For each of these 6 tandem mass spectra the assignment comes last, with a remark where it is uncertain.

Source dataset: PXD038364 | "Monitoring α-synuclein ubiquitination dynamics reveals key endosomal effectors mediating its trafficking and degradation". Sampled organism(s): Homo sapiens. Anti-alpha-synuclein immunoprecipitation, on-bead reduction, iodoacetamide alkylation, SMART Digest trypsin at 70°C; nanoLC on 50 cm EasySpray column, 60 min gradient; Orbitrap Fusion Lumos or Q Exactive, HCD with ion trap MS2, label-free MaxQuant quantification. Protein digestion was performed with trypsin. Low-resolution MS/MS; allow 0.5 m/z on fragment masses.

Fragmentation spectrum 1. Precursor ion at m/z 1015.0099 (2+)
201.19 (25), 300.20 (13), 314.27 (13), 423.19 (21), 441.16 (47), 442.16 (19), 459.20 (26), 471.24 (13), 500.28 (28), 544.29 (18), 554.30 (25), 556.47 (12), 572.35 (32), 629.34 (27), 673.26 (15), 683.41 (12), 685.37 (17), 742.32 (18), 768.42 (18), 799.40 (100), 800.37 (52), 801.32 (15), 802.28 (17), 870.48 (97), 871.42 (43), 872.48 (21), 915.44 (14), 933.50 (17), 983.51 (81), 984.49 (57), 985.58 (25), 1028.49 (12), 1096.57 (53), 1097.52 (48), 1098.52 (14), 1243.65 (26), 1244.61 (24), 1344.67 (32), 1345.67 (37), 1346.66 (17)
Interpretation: ETC[+125.0477]LITFLLAGIEC[+125.0477]PR
P(correct): 0.90
Organism: Homo sapiens
Precursor neutral mass: 2028.005 Da
Ion assignments: 441.16 b3-H2O+, 442.16 b3-H2O+ isotope, 459.20 b3+, 500.28 y3+, 544.29 a4+, 554.30 b4-H2O+, 572.35 b4+, 629.34 y4+, 685.37 b5+, 742.32 y5+, 768.42 b6-H2O+, 799.40 y6+, 800.37 y6+ isotope, 870.48 y7+, 871.42 y7+ isotope, 915.44 b7-H2O+, 933.50 b7+, 983.51 y8+, 984.49 y8+ isotope, 1028.49 b8-H2O+, 1096.57 y9+, 1243.65 y10+, 1244.61 y10+ isotope, 1344.67 y11+

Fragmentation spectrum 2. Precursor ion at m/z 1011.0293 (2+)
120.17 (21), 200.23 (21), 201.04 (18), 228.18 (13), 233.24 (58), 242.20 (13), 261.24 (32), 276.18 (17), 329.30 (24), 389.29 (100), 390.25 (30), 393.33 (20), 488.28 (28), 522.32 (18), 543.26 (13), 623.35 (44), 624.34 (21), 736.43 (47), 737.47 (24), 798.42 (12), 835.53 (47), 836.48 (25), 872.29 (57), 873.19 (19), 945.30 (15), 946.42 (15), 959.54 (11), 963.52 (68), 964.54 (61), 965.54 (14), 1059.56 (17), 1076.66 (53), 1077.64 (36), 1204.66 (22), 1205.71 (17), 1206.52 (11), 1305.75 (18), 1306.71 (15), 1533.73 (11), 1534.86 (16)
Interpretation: FIQVC[+125.0477]TQLQVLTEAFR
P(correct): 0.90
Organism: Homo sapiens
Precursor neutral mass: 2020.044 Da
Ion assignments: 233.24 a2+, 261.24 b2+, 389.29 b3+, 390.25 b3+ isotope, 393.33 y3+, 488.28 b4+, 522.32 y4+, 623.35 y5+, 624.34 y5+ isotope, 736.43 y6+, 737.47 y6+ isotope, 835.53 y7+, 836.48 y7+ isotope, 963.52 y8+, 1059.56 y9-NH3+, 1076.66 y9+, 1077.64 y9+ isotope, 1204.66 y10+, 1205.71 y10+ isotope, 1305.75 y11+, 1306.71 y11+ isotope, 1533.73 y12+

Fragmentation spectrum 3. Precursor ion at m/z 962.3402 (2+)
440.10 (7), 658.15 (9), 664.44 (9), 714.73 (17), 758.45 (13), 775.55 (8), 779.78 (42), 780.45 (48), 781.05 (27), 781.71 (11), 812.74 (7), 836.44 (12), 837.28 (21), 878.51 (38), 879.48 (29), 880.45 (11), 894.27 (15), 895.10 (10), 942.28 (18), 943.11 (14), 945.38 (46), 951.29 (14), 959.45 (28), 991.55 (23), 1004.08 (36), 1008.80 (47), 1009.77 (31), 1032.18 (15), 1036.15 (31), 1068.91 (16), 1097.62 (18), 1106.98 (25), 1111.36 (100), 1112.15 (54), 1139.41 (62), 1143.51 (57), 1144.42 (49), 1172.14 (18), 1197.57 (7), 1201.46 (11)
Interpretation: YC[+125.0477]MEEEGC[+125.0477]MEYMR
P(correct): 0.60
Precursor neutral mass: 1922.666 Da
Ion assignments: 781.05 b5+, 1143.51 y8+, 1144.42 y8+ isotope

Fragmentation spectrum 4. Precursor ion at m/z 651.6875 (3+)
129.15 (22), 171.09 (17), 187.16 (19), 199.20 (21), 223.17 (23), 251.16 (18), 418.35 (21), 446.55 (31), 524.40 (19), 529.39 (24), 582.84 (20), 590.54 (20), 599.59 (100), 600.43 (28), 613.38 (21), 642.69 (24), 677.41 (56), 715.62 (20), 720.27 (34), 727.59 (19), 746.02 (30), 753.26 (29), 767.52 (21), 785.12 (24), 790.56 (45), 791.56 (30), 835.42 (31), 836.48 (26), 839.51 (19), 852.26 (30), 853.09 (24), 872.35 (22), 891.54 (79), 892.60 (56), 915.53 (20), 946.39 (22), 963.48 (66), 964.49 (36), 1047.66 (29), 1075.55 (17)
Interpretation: HIVVSC[+125.0477]AAGVTISSVEKK
P(correct): 0.90
Organism: Homo sapiens
Precursor neutral mass: 1952.041 Da
Ion assignments: 129.15 y1-H2O+, 223.17 a2+, 251.16 b2+, 418.35 b7++, 446.55 y8++, 524.40 y10++, 677.41 y6+, 753.26 y14++, 790.56 y7+, 835.42 b7+, 852.26 y16++, 891.54 y8+, 892.60 y8+ isotope, 963.48 b9+, 964.49 b9+ isotope, 1047.66 y10+

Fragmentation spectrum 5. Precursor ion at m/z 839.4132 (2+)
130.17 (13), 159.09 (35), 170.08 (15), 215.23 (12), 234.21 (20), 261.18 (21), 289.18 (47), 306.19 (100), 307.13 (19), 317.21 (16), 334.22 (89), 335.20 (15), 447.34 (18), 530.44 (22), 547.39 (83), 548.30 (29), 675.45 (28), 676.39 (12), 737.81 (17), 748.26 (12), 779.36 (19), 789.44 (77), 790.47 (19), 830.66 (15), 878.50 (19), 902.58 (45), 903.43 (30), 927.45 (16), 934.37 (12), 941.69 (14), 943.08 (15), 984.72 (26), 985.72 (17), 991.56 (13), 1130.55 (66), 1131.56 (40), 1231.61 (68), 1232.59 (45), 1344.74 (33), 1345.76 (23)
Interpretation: WFLTC[+125.0477]INQPQFR
P(correct): 0.90
Organism: Homo sapiens
Precursor neutral mass: 1676.812 Da
Ion assignments: 306.19 a2+, 317.21 b2-NH3+, 334.22 b2+, 447.34 b3+, 530.44 b4-H2O+ or y4-NH3+, 547.39 y4+, 675.45 y5+, 676.39 y5+ isotope, 789.44 y6+, 790.47 y6+ isotope, 830.66 prec-H2O++, 902.58 y7+, 903.43 y7+ isotope, 1130.55 y8+, 1231.61 y9+, 1232.59 y9+ isotope, 1344.74 y10+, 1345.76 y10+ isotope

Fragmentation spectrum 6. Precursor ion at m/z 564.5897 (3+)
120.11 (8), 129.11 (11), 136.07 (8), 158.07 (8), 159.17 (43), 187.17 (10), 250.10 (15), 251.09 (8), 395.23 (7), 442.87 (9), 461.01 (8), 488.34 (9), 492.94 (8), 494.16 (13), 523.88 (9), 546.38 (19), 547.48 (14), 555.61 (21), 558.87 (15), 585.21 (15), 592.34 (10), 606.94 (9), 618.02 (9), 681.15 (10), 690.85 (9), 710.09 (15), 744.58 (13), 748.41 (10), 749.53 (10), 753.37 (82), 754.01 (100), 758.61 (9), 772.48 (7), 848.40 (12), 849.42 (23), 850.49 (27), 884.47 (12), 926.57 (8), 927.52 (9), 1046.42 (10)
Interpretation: SVSGTDVQEEC[+125.0477]REK
P(correct): 0.90
Organism: Homo sapiens
Precursor neutral mass: 1690.747 Da
Ion assignments: 129.11 y1-H2O+, 159.17 a2+, 187.17 b2+, 395.23 y5++, 523.88 y7++, 558.87 prec-H2O+++, 710.09 y11++, 744.58 y12-H2O++, 753.37 y12++, 772.48 y5-NH3+, 1046.42 y7+